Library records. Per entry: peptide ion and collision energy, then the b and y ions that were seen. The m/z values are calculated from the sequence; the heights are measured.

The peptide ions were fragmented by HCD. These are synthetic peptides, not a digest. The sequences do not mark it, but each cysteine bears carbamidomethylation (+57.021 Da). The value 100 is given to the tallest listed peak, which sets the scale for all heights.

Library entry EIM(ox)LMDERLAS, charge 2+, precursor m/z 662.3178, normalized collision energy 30
#1 [106.050, 5] [y(1)]
#2 [177.087, 9] [y(2)]
#3 [243.134, 16] [b(2)]
#4 [390.169, 31] [b(3)]
#5 [446.272, 12] [y(4)]
#6 [503.253, 7] [b(4)]
#7 [517.736, 3] [b(8) 2+]
#8 [541.254, 12] [y(9) 2+]
#9 [575.315, 52] [y(5)]
#10 [690.342, 84] [y(6)]
#11 [821.382, 100] [y(7)]
#12 [934.466, 76] [y(8)]
#13 [1034.464, 2] [b(8)]
#14 [1081.502, 29] [y(9)]
#15 [1147.549, 2] [b(9)]

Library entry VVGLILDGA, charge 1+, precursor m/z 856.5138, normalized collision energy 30
#1 [147.076, 2] [y(2)]
#2 [199.144, 21] [b(2)]
#3 [256.166, 71] [b(3)]
#4 [262.103, 8] [y(3)]
#5 [369.250, 100] [b(4)]
#6 [375.187, 11] [y(4)]
#7 [482.334, 47] [b(5)]
#8 [488.271, 11] [y(5)]
#9 [595.418, 7] [b(6)]
#10 [710.445, 5] [b(7)]

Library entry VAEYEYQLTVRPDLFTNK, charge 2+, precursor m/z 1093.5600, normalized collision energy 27
#1 [147.113, 16] [y(1)]
#2 [171.113, 30] [b(2)]
#3 [261.156, 41] [y(2)]
#4 [300.155, 43] [b(3)]
#5 [362.203, 48] [y(3)]
#6 [463.219, 23] [b(4)]
#7 [509.272, 36] [y(4)]
#8 [592.261, 30] [b(5)]
#9 [622.356, 94] [y(5)]
#10 [755.325, 20] [b(6)]
#11 [797.933, 59] [y(13) 2+]
#12 [834.436, 81] [y(7)]
#13 [862.454, 44] [y(14) 2+]
#14 [883.383, 27] [b(7)]
#15 [943.986, 99] [y(15) 2+]
#16 [990.537, 81] [y(8)]
#17 [996.467, 27] [b(8)]
#18 [1008.507, 66] [y(16) 2+]
#19 [1044.026, 50] [y(17) 2+]
#20 [1089.605, 41] [y(9)]
#21 [1190.653, 100] [y(10)]
#22 [1303.737, 67] [y(11)]
#23 [1352.684, 99] [b(11)]
#24 [1431.795, 70] [y(12)]
#25 [1564.764, 97] [b(13)]
#26 [1594.859, 70] [y(13)]
#27 [1677.848, 20] [b(14)]
#28 [1723.901, 22] [y(14)]
#29 [1824.917, 38] [b(15)]
#30 [1886.965, 20] [y(15)]

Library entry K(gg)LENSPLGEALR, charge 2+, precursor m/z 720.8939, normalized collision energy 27
#1 [175.119, 14] [y(1)]
#2 [288.203, 3] [y(2)]
#3 [356.229, 29] [b(2)]
#4 [359.240, 18] [y(3)]
#5 [485.272, 29] [b(3)]
#6 [488.283, 4] [y(4)]
#7 [545.304, 13] [y(5)]
#8 [599.315, 12] [b(4)]
#9 [686.347, 20] [b(5)]
#10 [755.441, 68] [y(7)]
#11 [842.473, 37] [y(8)]
#12 [896.484, 10] [b(7)]
#13 [953.505, 3] [b(8)]
#14 [956.516, 48] [y(9)]
#15 [1082.548, 4] [b(9)]
#16 [1085.559, 100] [y(10)]
#17 [1153.585, 3] [b(10)]
#18 [1198.643, 18] [y(11)]
#19 [1266.669, 4] [b(11)]

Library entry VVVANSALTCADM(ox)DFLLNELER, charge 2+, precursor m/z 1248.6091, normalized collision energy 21
#1 [175.119, 33] [y(1)]
#2 [199.144, 7] [b(2)]
#3 [298.213, 13] [b(3)]
#4 [304.162, 33] [y(2)]
#5 [369.250, 13] [b(4)]
#6 [417.246, 33] [y(3)]
#7 [483.293, 20] [b(5)]
#8 [546.288, 27] [y(4)]
#9 [570.325, 13] [b(6)]
#10 [641.362, 27] [b(7)]
#11 [660.331, 100] [y(5)]
#12 [754.446, 53] [b(8)]
#13 [773.415, 80] [y(6)]
#14 [855.493, 40] [b(9)]
#15 [886.499, 47] [y(7)]
#16 [1015.524, 13] [b(10)]
#17 [1033.568, 20] [y(8)]
#18 [1064.488, 13] [y(18) 2+]
#19 [1086.561, 20] [b(11)]
#20 [1100.006, 40] [y(19) 2+]
#21 [1148.595, 20] [y(9)]
#22 [1149.541, 40] [y(20) 2+]
#23 [1201.588, 13] [b(12)]
#24 [1295.630, 20] [y(10)]
#25 [1348.624, 7] [b(13)]
#26 [1410.657, 40] [y(11)]
#27 [1463.651, 13] [b(14)]
#28 [1481.694, 33] [y(12)]
#29 [1610.719, 20] [b(15)]
#30 [1641.725, 60] [y(13)]
#31 [1723.803, 20] [b(16)]
#32 [1742.772, 60] [y(14)]
#33 [1836.887, 20] [b(17)]
#34 [1855.856, 33] [y(15)]
#35 [1926.894, 13] [y(16)]

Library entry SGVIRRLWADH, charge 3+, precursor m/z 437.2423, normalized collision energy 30
#1 [145.061, 4] [b(2)]
#2 [156.077, 39] [y(1)]
#3 [244.129, 4] [b(3)]
#4 [271.104, 5] [y(2)]
#5 [335.211, 6] [b(6) 2+]
#6 [342.141, 3] [y(3)]
#7 [391.753, 1] [b(7) 2+]
#8 [399.206, 2] [y(6) 2+]
#9 [484.793, 2] [b(8) 2+]
#10 [513.314, 2] [b(5)]
#11 [520.312, 4] [b(9) 2+]
#12 [528.220, 3] [y(4)]
#13 [577.825, 100] [b(10) 2+]
#14 [583.333, 1] [y(9) 2+]
#15 [611.844, 2] [y(10) 2+]
#16 [641.304, 1] [y(5)]

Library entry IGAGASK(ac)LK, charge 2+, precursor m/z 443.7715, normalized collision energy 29
#1 [147.113, 4] [y(1)]
#2 [171.113, 33] [b(2)]
#3 [242.150, 5] [b(3)]
#4 [260.197, 3] [y(2)]
#5 [299.171, 1] [b(4)]
#6 [358.719, 3] [y(7) 2+]
#7 [370.208, 1] [b(5)]
#8 [430.302, 4] [y(3)]
#9 [457.241, 1] [b(6)]
#10 [517.334, 13] [y(4)]
#11 [588.372, 9] [y(5)]
#12 [627.346, 3] [b(7)]
#13 [645.393, 36] [y(6)]
#14 [716.430, 34] [y(7)]
#15 [773.452, 100] [y(8)]

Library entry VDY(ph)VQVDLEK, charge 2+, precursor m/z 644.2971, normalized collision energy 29
#1 [147.113, 20] [y(1)]
#2 [215.103, 37] [b(2)]
#3 [276.155, 14] [y(2)]
#4 [389.239, 26] [y(3)]
#5 [458.132, 100] [b(3)]
#6 [504.266, 53] [y(4)]
#7 [557.201, 25] [b(4)]
#8 [594.763, 22] [y(9) 2+]
#9 [603.335, 48] [y(5)]
#10 [685.259, 23] [b(5)]
#11 [731.393, 78] [y(6)]
#12 [784.328, 5] [b(6)]
#13 [830.462, 58] [y(7)]
#14 [899.355, 8] [b(7)]
#15 [1012.439, 3] [b(8)]
#16 [1073.491, 80] [y(8)]
#17 [1141.481, 1] [b(9)]
#18 [1188.518, 83] [y(9)]

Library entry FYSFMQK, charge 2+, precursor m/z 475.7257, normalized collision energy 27
#1 [147.113, 4] [y(1)]
#2 [275.171, 8] [y(2)]
#3 [311.139, 13] [b(2)]
#4 [398.171, 3] [b(3)]
#5 [402.191, 2] [y(6) 2+]
#6 [406.212, 10] [y(3)]
#7 [553.280, 8] [y(4)]
#8 [640.312, 100] [y(5)]
#9 [803.376, 32] [y(6)]

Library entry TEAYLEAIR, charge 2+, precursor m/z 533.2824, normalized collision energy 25
#1 [175.119, 4] [y(1)]
#2 [231.098, 63] [b(2)]
#3 [288.203, 3] [y(2)]
#4 [302.135, 28] [b(3)]
#5 [359.240, 7] [y(3)]
#6 [382.719, 1] [y(6) 2+]
#7 [418.237, 2] [y(7) 2+]
#8 [465.198, 7] [b(4)]
#9 [488.283, 20] [y(4)]
#10 [578.282, 3] [b(5)]
#11 [601.367, 34] [y(5)]
#12 [764.430, 36] [y(6)]
#13 [835.467, 100] [y(7)]
#14 [964.510, 3] [y(8)]

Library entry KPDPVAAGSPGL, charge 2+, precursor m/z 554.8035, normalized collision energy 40
#1 [132.102, 6] [y(1)]
#2 [189.123, 6] [y(2)]
#3 [226.155, 7] [b(2)]
#4 [286.176, 100] [y(3)]
#5 [340.192, 2] [b(7) 2+]
#6 [341.182, 13] [b(3)]
#7 [373.208, 3] [y(4)]
#8 [412.219, 4] [b(9) 2+]
#9 [438.235, 3] [b(4)]
#10 [537.303, 6] [b(5)]
#11 [608.340, 14] [b(6)]
#12 [679.377, 8] [b(7)]
#13 [736.399, 9] [b(8)]
#14 [823.431, 23] [b(9)]
#15 [977.505, 3] [b(11)]

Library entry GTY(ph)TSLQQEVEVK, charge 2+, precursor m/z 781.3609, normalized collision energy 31
#1 [147.113, 31] [y(1)]
#2 [159.076, 11] [b(2)]
#3 [246.181, 35] [y(2)]
#4 [375.224, 39] [y(3)]
#5 [402.106, 53] [b(3)]
#6 [430.230, 4] [y(7) 2+]
#7 [474.292, 33] [y(4)]
#8 [503.154, 32] [b(4)]
#9 [580.812, 1] [y(10) 2+]
#10 [590.186, 7] [b(5)]
#11 [603.335, 32] [y(5)]
#12 [702.326, 1] [y(11) 2+]
#13 [703.270, 7] [b(6)]
#14 [731.393, 58] [y(6)]
#15 [831.328, 9] [b(7)]
#16 [859.452, 78] [y(7)]
#17 [959.387, 3] [b(8)]
#18 [972.536, 56] [y(8)]
#19 [1059.568, 100] [y(9)]
#20 [1088.430, 6] [b(9)]
#21 [1160.616, 75] [y(10)]
#22 [1187.498, 4] [b(10)]
#23 [1316.541, 3] [b(11)]
#24 [1403.645, 19] [y(11)]

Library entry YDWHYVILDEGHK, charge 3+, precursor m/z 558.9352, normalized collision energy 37
#1 [147.113, 14] [y(1)]
#2 [235.622, 2] [y(4) 2+]
#3 [279.098, 15] [b(2)]
#4 [284.172, 43] [y(2)]
#5 [293.135, 4] [y(5) 2+]
#6 [301.622, 4] [b(4) 2+]
#7 [341.193, 52] [y(3)]
#8 [349.677, 7] [y(6) 2+]
#9 [383.153, 8] [b(5) 2+]
#10 [432.687, 3] [b(6) 2+]
#11 [465.177, 3] [b(3)]
#12 [470.236, 75] [y(4)]
#13 [585.263, 100] [y(5)]
#14 [602.236, 79] [b(4)]
#15 [605.814, 17] [y(10) 2+]
#16 [698.347, 86] [y(6)]
#17 [698.854, 1] [y(11) 2+]
#18 [756.367, 4] [y(12) 2+]
#19 [765.299, 63] [b(5)]
#20 [811.431, 37] [y(7)]
#21 [864.367, 54] [b(6)]
#22 [910.499, 20] [y(8)]
#23 [977.452, 10] [b(7)]
#24 [1073.563, 23] [y(9)]
#25 [1210.621, 2] [y(10)]

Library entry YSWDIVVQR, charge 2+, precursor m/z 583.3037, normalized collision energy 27
#1 [175.119, 10] [y(1)]
#2 [251.103, 43] [b(2)]
#3 [303.178, 18] [y(2)]
#4 [402.246, 48] [y(3)]
#5 [437.182, 3] [b(3)]
#6 [458.256, 28] [y(7) 2+]
#7 [501.314, 95] [y(4)]
#8 [501.772, 3] [y(8) 2+]
#9 [552.209, 27] [b(4)]
#10 [614.398, 62] [y(5)]
#11 [665.293, 6] [b(5)]
#12 [729.425, 100] [y(6)]
#13 [764.361, 2] [b(6)]
#14 [915.505, 74] [y(7)]
#15 [1002.537, 39] [y(8)]